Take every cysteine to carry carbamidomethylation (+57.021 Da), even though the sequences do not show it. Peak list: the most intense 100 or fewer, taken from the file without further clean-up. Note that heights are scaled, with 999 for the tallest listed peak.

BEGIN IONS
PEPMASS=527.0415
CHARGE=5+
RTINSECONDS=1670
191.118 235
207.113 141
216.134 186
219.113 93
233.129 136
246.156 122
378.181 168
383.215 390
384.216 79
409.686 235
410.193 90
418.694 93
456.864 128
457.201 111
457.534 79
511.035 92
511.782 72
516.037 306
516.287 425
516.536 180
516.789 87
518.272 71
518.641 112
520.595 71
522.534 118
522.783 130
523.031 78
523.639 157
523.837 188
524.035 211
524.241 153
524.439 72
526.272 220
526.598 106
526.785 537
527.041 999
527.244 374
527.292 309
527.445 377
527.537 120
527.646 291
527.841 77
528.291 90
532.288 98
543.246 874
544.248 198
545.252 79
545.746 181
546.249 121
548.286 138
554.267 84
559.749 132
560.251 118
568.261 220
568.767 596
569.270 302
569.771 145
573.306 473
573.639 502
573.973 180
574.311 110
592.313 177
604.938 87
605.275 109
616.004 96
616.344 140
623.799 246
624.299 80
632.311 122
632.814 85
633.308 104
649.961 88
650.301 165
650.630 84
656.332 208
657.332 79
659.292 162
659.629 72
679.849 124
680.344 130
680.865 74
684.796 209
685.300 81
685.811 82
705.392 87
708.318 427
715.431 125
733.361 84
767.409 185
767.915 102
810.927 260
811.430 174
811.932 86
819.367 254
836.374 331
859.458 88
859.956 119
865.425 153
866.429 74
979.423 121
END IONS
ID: [Carbamyl]-RHMRTHSGEKPYECYICHAR (fairly high, 90%)
PTMs: carbamylation on the N-terminus
Calculated mass: 2630.1801 Da
Precursor mass error: -3.4 ppm
Explained intensity: 37%
Cleavages seen: 8 of 19
Protein match: Transcriptional repressor CTCF (CTCF, P49711)
Protein positions: 396-415
Taxon: Homo sapiens
Fragment annotation: 246.156 [y(2)], 383.215 [y(3)], 543.246 [y(4)], 656.332 [y(5)], 979.423 [y(7)], 684.796 [y(10)++], 456.864 [y(10)+++], 568.261 [b(9)++], 632.311 [b(10)++], 604.938 [b(14)+++], 659.292 [b(15)+++], 559.749 [b(9)-NH3++], 623.799 [b(10)-NH3++], 523.639 [prec-NH3^5], 527.041 [prec^5], 384.216 [y(3) M+1], 457.201 [y(10)+++ M+1], 457.534 [y(10)+++ M+2], 523.837 [prec-NH3^5 M+1], 524.035 [prec-NH3^5 M+2], 527.244 [prec^5 M+1], 527.445 [prec^5 M+2], 527.646 [prec^5 M+3], 544.248 [y(4) M+1], 545.252 [y(4) M+2], 560.251 [b(9)-NH3++ M+1], 605.275 [b(14)+++ M+1], 624.299 [b(10)-NH3++ M+1], 632.814 [b(10)++ M+1], 657.332 [y(5) M+1], 659.629 [b(15)+++ M+1], 685.300 [y(10)++ M+1]

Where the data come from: Source species: Homo sapiens. Peptides were produced with trypsin as the protease. The experiment used HCD for fragmentation.